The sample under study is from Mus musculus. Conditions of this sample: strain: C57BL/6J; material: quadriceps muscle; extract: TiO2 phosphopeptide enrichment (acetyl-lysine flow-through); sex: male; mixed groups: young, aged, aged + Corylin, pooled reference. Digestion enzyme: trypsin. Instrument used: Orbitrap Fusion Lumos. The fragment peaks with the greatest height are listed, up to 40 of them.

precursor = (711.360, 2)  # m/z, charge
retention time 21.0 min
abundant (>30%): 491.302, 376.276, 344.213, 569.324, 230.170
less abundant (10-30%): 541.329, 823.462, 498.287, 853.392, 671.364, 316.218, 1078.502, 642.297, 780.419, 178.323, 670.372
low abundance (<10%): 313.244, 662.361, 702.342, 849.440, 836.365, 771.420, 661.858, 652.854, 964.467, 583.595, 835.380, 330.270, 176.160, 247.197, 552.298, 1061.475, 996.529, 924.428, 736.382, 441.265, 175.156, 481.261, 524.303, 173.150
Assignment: [TMT6plex]-NPGAPNC[Trioxidation]DK[TMT6plex] (high, 90%)
Modified residues: a TMT 6/10/11-plex tag on the N-terminus, trioxidation on C7 and a TMT 6/10/11-plex tag on K9
Chemical formula: C52[13C]8H98N14[15N]2O21S
Calculated mass: 1420.7022 Da
Matched intensity: 79%
Cleavages seen: 7 of 8
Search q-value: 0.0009
Protein match: Sarcalumenin (Srl, Q7TQ48)
Position in protein: 450-458
Observed mass: 1420.705 Da
Explained peaks: {"230.170": "intact tag", "316.218": "a1", "344.213": "b1", "376.276": "y1", "441.265": "b2", "481.261": "b3-NH3", "491.302": "y2", "498.287": "b3", "541.329": "a4", "552.298": "b4-NH3", "569.324": "b4", "642.297": "y3", "780.419": "b6", "835.380": "y5-H2O", "836.365": "y5-NH3", "853.392": "y5", "924.428": "y6", "1061.475": "y8-NH3", "1078.502": "y8"}